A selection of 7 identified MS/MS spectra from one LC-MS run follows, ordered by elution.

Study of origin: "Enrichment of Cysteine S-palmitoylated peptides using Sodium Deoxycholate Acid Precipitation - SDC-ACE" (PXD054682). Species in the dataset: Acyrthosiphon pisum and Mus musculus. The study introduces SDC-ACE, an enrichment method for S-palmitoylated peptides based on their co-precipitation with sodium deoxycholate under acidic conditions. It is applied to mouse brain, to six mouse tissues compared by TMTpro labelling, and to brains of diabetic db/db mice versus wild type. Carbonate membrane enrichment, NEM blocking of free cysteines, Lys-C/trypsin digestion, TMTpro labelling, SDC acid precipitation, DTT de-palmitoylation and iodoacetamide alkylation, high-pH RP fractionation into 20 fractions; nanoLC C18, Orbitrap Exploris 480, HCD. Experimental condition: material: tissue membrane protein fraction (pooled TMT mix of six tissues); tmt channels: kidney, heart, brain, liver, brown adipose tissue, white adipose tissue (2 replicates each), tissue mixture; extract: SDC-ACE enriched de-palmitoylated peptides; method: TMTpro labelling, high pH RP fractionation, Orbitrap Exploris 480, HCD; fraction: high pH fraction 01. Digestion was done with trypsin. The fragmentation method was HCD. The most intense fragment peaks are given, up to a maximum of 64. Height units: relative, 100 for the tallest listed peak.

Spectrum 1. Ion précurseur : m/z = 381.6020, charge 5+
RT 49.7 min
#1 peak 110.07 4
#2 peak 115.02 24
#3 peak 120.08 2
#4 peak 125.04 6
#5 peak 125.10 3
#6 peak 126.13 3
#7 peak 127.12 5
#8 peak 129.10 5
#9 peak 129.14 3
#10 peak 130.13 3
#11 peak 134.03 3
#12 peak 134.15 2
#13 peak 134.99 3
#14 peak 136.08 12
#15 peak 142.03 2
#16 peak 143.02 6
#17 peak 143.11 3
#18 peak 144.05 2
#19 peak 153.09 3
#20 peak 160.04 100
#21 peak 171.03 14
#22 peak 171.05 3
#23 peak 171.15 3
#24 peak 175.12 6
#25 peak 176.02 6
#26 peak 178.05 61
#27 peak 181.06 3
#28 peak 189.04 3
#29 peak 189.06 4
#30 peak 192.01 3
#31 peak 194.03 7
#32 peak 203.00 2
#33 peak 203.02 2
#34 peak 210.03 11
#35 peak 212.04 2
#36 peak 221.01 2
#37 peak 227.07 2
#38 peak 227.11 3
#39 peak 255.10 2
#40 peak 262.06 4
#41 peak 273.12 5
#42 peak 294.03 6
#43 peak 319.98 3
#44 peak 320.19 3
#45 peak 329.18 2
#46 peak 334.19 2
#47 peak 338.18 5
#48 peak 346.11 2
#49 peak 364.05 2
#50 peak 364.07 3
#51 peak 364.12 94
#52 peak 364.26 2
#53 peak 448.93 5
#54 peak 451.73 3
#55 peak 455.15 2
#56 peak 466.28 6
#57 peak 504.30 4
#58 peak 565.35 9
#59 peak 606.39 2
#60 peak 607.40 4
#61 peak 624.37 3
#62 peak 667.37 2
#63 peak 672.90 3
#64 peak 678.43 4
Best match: QDDGGSPIRHYLVKYR (confidence 90%)
Modifications: none
Peaks accounted for:
m/z 110.07: imm(H)
m/z 136.08: imm(Y)
m/z 175.12: y1
m/z 227.07: b2-NH3
m/z 338.18: y2
m/z 448.93: y10 3+
m/z 455.15: b5-H2O
m/z 466.28: y3
m/z 565.35: y4
m/z 624.37: y9 2+
m/z 672.90: y10 2+
m/z 678.43: y5

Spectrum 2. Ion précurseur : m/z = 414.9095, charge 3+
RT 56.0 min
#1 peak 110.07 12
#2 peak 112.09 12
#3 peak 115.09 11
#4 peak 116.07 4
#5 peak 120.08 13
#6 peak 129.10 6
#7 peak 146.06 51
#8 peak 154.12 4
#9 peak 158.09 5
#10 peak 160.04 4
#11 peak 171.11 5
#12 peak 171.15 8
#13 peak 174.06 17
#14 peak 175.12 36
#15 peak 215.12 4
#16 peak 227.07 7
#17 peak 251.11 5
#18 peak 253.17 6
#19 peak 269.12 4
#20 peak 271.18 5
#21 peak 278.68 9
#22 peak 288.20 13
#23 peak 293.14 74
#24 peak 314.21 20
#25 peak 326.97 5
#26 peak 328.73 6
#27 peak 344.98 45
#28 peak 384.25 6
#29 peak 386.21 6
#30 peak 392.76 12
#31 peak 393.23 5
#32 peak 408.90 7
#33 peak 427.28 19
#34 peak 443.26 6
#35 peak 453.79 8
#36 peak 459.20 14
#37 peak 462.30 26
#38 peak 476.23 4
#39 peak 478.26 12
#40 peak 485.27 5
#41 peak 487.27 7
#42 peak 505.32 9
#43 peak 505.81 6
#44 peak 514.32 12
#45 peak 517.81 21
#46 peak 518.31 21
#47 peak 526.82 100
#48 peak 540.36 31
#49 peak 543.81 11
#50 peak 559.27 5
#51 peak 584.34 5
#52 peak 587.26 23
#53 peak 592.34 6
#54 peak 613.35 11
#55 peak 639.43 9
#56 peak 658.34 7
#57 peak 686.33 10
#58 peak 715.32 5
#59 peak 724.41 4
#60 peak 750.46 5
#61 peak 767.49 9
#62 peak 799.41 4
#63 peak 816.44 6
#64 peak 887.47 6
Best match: (+42.01)-MERQVLRLR (confidence 99%)
Modifications: acetylation on the N-terminus
Peaks accounted for:
m/z 112.09: imm(R-NH3)
m/z 146.06: a1
m/z 158.09: y1-NH3
m/z 174.06: b1
m/z 175.12: y1
m/z 271.18: y2-NH3
m/z 288.20: y2
m/z 314.21: y7 3+
m/z 328.73: y5 2+
m/z 384.25: y6-NH3 2+
m/z 392.76: y6 2+
m/z 408.90: parent-H2O 3+
m/z 427.28: y3-NH3
m/z 459.20: b3
m/z 462.30: y7-NH3 2+
m/z 478.26: b7 2+
m/z 526.82: y8-NH3 2+
m/z 540.36: y4-NH3
m/z 559.27: a4
m/z 587.26: b4
m/z 639.43: y5-NH3
m/z 658.34: a5
m/z 686.33: b5
m/z 767.49: y6-NH3
m/z 799.41: b6

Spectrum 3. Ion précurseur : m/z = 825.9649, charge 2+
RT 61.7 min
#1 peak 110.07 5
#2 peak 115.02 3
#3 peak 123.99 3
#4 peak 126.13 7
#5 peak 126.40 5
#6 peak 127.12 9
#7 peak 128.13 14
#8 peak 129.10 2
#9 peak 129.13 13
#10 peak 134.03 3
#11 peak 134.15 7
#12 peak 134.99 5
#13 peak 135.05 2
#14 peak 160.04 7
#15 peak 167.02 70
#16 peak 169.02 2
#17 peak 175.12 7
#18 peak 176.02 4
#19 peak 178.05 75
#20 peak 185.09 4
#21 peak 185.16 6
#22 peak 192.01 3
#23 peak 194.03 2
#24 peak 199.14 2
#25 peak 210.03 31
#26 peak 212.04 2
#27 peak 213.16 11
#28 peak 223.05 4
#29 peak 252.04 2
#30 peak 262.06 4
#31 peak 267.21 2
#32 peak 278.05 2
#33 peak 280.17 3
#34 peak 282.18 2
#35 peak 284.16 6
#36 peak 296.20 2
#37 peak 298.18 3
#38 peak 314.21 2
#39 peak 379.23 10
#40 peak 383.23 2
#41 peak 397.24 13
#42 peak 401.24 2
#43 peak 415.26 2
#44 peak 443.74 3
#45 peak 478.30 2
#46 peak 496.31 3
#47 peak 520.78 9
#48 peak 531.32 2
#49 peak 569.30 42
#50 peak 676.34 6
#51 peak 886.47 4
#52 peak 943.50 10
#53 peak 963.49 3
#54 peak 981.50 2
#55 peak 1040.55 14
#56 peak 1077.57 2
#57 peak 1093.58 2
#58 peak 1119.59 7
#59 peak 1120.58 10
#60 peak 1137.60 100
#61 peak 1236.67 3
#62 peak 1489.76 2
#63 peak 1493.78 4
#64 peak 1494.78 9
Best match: VLTTVPPGPLGATSGQR (confidence 99%)
Modifications: none
Protein match: FERM domain containing 5 (Frmd5, A0A1D5RLQ6)
Peaks accounted for:
m/z 175.12: y1
m/z 185.16: a2
m/z 213.16: b2
m/z 280.17: internal-TVP-H2O
m/z 296.20: b3-H2O
m/z 298.18: internal-TVP
m/z 314.21: b3
m/z 397.24: b4-H2O
m/z 415.26: b4
m/z 443.74: y9 2+
m/z 496.31: b5-H2O
m/z 520.78: y11 2+
m/z 569.30: y12 2+
m/z 676.34: y7
m/z 886.47: y9
m/z 943.50: y10
m/z 1040.55: y11
m/z 1119.59: y12-H2O
m/z 1120.58: y12-NH3
m/z 1137.60: y12
m/z 1236.67: y13

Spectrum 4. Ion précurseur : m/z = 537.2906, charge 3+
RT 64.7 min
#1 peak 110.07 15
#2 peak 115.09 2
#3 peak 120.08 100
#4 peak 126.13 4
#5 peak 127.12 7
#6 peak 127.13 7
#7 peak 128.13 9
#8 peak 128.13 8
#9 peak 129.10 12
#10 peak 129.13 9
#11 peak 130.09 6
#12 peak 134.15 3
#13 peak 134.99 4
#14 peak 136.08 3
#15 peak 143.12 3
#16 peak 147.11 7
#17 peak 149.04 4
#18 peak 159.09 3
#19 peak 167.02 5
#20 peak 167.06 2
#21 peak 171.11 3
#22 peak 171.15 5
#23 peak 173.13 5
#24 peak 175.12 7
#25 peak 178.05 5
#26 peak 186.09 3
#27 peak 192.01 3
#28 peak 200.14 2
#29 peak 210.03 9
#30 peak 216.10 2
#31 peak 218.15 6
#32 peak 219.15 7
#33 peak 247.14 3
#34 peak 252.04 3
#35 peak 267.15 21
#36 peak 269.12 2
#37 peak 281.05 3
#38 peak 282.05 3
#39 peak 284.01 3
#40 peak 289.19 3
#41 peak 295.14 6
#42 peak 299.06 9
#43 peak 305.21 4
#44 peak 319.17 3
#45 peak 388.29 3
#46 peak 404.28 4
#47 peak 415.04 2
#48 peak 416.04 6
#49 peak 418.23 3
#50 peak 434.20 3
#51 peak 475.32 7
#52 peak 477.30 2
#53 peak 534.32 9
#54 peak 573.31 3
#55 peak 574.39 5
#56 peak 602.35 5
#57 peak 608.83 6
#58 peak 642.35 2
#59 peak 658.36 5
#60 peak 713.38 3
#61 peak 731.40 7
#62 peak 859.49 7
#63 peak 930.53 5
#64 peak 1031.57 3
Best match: FFVANTAKEALEAAK (confidence 99%)
Modifications: none
Protein match: Succinate--CoA ligase [GDP-forming] subunit beta, mitochondrial (Suclg2, Q9Z2I8)
Peaks accounted for:
m/z 120.08: imm(F)
m/z 129.10: y1-H2O
m/z 130.09: y1-NH3
m/z 143.12: internal-VA-CO
m/z 147.11: y1
m/z 171.11: internal-VA
m/z 186.09: internal-AN
m/z 200.14: y2-H2O
m/z 216.10: internal-NT
m/z 218.15: y2
m/z 219.15: internal-FV-CO
m/z 247.14: internal-FV
m/z 267.15: a2
m/z 289.19: y3
m/z 295.14: b2
m/z 418.23: y4
m/z 573.31: y11 2+
m/z 602.35: y6
m/z 608.83: y12 2+
m/z 658.36: y13 2+
m/z 713.38: y7-H2O
m/z 731.40: y7
m/z 859.49: y8
m/z 930.53: y9
m/z 1031.57: y10

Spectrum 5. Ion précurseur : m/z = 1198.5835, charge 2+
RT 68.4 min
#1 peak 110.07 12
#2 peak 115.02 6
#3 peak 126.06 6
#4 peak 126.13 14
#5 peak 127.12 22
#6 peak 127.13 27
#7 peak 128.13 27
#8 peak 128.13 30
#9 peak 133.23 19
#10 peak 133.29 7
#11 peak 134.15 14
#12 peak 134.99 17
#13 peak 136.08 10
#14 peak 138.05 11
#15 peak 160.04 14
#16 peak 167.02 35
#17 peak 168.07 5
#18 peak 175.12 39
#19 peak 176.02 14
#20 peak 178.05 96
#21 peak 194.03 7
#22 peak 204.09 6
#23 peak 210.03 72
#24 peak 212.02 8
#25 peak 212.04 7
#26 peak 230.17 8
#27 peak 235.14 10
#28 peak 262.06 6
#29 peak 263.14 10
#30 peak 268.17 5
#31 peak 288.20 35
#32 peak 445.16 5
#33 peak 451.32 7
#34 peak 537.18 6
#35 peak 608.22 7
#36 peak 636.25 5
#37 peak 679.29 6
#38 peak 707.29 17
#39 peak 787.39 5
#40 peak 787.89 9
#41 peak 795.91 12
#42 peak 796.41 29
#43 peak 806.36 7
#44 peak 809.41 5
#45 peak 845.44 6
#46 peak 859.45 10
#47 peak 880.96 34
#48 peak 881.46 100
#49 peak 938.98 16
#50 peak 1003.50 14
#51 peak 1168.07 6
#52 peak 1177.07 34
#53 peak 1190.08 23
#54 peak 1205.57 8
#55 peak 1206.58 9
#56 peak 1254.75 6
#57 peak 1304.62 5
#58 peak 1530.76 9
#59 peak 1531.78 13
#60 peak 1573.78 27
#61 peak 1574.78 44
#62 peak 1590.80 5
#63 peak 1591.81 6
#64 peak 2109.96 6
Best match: VYEEDAVPGLTPC(+57.02)RFTGSEIR (confidence 90%)
Modifications: carbamidomethylation on C13
Protein match: Cytochrome b-c1 complex subunit 1, mitochondrial (Uqcrc1, Q9CZ13)
Peaks accounted for:
m/z 136.08: imm(Y)
m/z 175.12: y1
m/z 235.14: a2
m/z 263.14: b2
m/z 268.17: internal-AVP
m/z 288.20: y2
m/z 445.16: internal-EEDA
m/z 537.18: internal-YEED
m/z 636.25: b5
m/z 679.29: a6
m/z 707.29: b6
m/z 787.39: y14-NH3 2+
m/z 787.89: y14-NH3 2+ 13C
m/z 795.91: y14 2+
m/z 806.36: b7
m/z 809.41: y7
m/z 845.44: y15 2+
m/z 880.96: y16 2+
m/z 1190.08: parent-NH3 2+
m/z 1205.57: y10-NH3
m/z 1206.58: y10-NH3 13C
m/z 1573.78: y14-NH3
m/z 1574.78: y14-NH3 13C
m/z 1590.80: y14
m/z 1591.81: y14 13C

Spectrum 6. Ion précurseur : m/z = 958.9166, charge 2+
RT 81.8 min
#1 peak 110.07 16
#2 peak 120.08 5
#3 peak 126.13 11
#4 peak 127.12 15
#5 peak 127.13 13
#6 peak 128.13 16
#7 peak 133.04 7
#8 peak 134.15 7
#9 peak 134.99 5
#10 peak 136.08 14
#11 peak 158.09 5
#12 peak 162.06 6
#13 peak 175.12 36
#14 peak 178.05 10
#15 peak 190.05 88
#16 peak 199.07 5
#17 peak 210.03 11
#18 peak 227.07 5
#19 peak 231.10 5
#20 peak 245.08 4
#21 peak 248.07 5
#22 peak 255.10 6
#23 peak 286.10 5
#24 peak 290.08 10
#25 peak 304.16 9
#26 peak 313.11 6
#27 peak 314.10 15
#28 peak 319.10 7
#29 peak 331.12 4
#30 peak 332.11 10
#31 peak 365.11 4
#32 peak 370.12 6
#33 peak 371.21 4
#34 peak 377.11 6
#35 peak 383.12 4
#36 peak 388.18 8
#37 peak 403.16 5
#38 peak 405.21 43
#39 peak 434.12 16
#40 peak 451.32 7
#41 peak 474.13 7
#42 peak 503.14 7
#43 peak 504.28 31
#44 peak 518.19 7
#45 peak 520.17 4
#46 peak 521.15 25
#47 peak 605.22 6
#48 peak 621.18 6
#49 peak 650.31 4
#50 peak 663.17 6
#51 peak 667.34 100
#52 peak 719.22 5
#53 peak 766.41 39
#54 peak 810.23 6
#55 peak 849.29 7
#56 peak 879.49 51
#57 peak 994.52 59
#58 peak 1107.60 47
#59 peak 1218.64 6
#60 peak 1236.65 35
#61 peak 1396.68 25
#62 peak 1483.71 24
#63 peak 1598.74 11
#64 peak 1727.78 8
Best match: (+42.01)-M(+15.99)EDSC(+57.02)ELDLVYVTER (confidence 99%)
Modifications: acetylation on the N-terminus, oxidation on M1 and carbamidomethylation on C5
Protein match: Tensin-1 (Tns1, E9Q0S6)
Peaks accounted for:
m/z 133.04: imm(C(cam))
m/z 136.08: imm(Y)
m/z 158.09: y1-NH3
m/z 162.06: a1
m/z 175.12: y1
m/z 190.05: b1
m/z 227.07: internal-ED-H2O
m/z 231.10: internal-TE
m/z 245.08: internal-ED
m/z 248.07: internal-SC(+57.02)
m/z 255.10: b2-CH4SO
m/z 290.08: internal-C(+57.02)E
m/z 304.16: y2
m/z 314.10: internal-EDS-H2O
m/z 319.10: b2
m/z 332.11: internal-EDS
m/z 370.12: b3-CH4SO
m/z 377.11: internal-SC(+57.02)E
m/z 388.18: y3-NH3
m/z 403.16: internal-C(+57.02)EL
m/z 405.21: y3
m/z 434.12: b3
m/z 503.14: b4-H2O
m/z 504.28: y4
m/z 518.19: internal-C(+57.02)ELD
m/z 521.15: b4
m/z 650.31: y5-NH3
m/z 663.17: b5-H2O
m/z 667.34: y5
m/z 766.41: y6
m/z 810.23: b6
m/z 879.49: y7
m/z 994.52: y8
m/z 1107.60: y9
m/z 1218.64: y10-H2O
m/z 1236.65: y10
m/z 1396.68: y11
m/z 1483.71: y12
m/z 1598.74: y13
m/z 1727.78: y14

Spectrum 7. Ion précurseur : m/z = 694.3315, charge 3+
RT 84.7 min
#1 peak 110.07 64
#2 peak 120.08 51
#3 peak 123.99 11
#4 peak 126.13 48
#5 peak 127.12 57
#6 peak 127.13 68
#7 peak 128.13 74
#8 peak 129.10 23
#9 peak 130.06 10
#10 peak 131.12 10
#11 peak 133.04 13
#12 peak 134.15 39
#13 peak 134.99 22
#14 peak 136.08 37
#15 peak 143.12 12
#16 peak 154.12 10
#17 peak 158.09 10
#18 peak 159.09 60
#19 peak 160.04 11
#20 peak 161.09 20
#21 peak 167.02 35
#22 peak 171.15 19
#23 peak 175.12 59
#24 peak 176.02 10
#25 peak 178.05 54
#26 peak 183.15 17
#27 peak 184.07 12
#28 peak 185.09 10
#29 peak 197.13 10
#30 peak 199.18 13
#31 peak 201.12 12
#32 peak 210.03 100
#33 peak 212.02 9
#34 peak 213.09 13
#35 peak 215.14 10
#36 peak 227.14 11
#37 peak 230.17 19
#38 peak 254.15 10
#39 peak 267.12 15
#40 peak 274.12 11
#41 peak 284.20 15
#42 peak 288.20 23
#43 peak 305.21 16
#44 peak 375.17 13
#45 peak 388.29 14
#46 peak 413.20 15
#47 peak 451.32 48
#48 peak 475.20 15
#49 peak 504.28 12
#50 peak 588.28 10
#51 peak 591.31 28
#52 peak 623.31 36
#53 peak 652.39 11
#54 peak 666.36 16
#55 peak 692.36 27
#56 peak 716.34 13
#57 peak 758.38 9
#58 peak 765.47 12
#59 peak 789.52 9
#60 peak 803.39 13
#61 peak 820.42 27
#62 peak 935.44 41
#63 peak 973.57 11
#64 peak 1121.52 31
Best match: LC(+57.02)SNIQMLWDQTSSEIR (confidence 99%)
Modifications: carbamidomethylation on C2
Protein match: Cis-retinol/3alpha hydroxysterol short-chain dehydrogenase-like protein (Rdh16f2, Q8K3M1)
Peaks accounted for:
m/z 133.04: imm(C(cam))
m/z 158.09: y1-NH3
m/z 159.09: imm(W)
m/z 175.12: y1
m/z 274.12: b2
m/z 288.20: y2
m/z 475.20: b4
m/z 504.28: y4
m/z 588.28: b5
m/z 591.31: y5
m/z 692.36: y6
m/z 716.34: b6
m/z 803.39: y7-NH3
m/z 820.42: y7
m/z 935.44: y8
m/z 1121.52: y9